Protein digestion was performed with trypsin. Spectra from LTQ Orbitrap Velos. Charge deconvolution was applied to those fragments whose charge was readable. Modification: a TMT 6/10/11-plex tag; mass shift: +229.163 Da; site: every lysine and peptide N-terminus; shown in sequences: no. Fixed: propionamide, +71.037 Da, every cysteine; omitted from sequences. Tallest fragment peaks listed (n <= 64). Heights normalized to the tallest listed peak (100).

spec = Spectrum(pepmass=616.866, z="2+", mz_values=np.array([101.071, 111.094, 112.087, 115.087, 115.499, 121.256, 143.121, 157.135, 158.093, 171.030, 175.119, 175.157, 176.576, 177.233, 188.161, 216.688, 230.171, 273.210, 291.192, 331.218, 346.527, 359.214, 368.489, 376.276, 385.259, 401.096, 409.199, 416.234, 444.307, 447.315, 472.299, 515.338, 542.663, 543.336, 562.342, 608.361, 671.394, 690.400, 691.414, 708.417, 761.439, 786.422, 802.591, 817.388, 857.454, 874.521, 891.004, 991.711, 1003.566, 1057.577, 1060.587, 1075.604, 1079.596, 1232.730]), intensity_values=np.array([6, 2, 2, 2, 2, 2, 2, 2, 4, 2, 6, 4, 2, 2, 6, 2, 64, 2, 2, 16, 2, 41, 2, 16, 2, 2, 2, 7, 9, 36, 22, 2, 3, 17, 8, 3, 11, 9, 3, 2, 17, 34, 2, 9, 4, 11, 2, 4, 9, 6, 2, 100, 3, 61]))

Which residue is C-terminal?
Lysine (K).

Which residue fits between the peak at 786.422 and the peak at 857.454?
Observed difference: 71.032. Matching residue: alanine (A). Residue mass: 71.037.

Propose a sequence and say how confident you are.
ELAQDAK
Confidence: very high
Alternatives: n/a

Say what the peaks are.
101.071 = imm. Q; 230.171 = cleaved tag; 331.218 = a1; 359.214 = b1; 376.276 = y1; 444.307 = a2; 447.315 = y2; 472.299 = b2; 515.338 = a3; 543.336 = b3; 562.342 = y3; 608.361 = parent-NH3++; 671.394 = b4; 690.400 = y4; 761.439 = y5; 786.422 = b5; 857.454 = b6; 874.521 = y6; 1232.730 = parent

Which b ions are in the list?
b1, b2, b3, b4, b5 and b6.

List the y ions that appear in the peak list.
y1, y2, y3, y4, y5 and y6.